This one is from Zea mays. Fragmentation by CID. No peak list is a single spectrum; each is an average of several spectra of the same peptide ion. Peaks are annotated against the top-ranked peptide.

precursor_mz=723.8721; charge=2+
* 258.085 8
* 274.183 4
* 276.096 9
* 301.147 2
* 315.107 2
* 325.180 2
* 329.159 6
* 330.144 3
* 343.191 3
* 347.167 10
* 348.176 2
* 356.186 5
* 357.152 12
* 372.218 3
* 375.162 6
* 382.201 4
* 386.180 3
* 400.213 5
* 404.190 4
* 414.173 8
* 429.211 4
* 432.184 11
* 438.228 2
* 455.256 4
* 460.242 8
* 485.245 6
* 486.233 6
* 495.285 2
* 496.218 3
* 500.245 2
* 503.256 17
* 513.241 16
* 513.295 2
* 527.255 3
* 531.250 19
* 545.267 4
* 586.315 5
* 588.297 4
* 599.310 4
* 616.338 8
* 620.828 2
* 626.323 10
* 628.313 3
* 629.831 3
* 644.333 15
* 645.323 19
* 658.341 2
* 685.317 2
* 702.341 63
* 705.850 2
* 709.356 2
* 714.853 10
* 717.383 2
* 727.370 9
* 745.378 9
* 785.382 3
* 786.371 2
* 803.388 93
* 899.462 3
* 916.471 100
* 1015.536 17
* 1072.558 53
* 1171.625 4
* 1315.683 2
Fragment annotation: {"258.085": "b3-H2O", "274.183": "y2", "276.096": "b3", "301.147": "int(GSVG)", "343.191": "int(SVGV)", "347.167": "a4", "348.176": "a4 isotope", "357.152": "b4-H2O", "375.162": "b4", "404.190": "a5", "414.173": "b5-H2O", "432.184": "b5", "460.242": "y4", "503.256": "a6", "513.241": "b6-H2O", "531.250": "b6", "586.315": "y12 2+", "588.297": "y5", "616.338": "a7", "620.828": "y13-H2O 2+", "626.323": "b7-H2O", "629.831": "y13 2+", "644.333": "b7", "645.323": "y6", "658.341": "y14 2+", "685.317": "y7-NH3", "702.341": "y7", "714.853": "parent-H2O 2+", "717.383": "a8", "727.370": "b8-H2O", "745.378": "b8", "785.382": "y8-H2O", "803.388": "y8", "916.471": "y9", "1015.536": "y10", "1072.558": "y11", "1171.625": "y12", "1315.683": "y14"}
Possible peptides:
  MGSVGVLTGGQGEVR	almost certain
Mods: none | Calculated mass: 1445.7297 Da | Matched intensity: 87%